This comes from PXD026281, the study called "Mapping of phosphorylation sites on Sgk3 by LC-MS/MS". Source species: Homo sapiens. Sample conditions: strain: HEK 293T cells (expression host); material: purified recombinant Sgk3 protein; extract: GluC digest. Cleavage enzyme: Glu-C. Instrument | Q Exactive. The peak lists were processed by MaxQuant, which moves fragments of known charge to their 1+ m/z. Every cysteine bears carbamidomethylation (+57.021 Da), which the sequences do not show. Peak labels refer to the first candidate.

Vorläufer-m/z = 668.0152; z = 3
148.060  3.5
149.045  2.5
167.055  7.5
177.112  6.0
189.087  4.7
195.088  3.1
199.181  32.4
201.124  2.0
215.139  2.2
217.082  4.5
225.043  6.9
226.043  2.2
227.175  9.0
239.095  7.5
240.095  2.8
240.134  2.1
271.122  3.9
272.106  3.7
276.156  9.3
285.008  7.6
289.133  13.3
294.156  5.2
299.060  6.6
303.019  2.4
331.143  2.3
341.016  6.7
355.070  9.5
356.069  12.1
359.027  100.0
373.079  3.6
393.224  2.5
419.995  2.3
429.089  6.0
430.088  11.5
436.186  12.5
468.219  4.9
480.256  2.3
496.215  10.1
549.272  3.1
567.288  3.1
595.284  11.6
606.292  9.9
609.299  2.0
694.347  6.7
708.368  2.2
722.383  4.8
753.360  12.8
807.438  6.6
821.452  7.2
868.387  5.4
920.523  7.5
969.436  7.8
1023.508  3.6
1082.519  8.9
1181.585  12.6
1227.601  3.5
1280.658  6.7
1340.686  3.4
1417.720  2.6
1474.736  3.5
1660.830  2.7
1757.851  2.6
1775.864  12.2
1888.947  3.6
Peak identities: 148.060 is y1+, 199.181 is a2+, 227.175 is b2+, 276.156 is y2+, 294.156 is int VGH, 331.143 is int GLC, 393.224 is int VGHV, 436.186 is y3+, 549.272 is y4+, 606.292 is y5+, 722.383 is b7+, 753.360 is y6+, 821.452 is b8+, 868.387 is y7+, 920.523 is b9+, 969.436 is y8+, 1082.519 is y9+, 1181.585 is y10+, 1280.658 is y11+, 1417.720 is y12+, 1474.736 is y13+, 1660.830 is y15+, 1757.851 is y16-H2O+, 1775.864 is y16+, 1888.947 is y17+
Best candidate: LLDSVGHVVLTDFGLCKE
ID confidence: 99%
Molecular formula: C89H144N22O28S | Precursor mass error: -0.2 ppm | Backbone bonds with an ion: 16 of 17 | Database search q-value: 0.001 | Species: Homo sapiens | Precursor neutral mass: 2001.024 Da | Specificity: one end was not made by the enzyme | Order taken from the database: S4-V5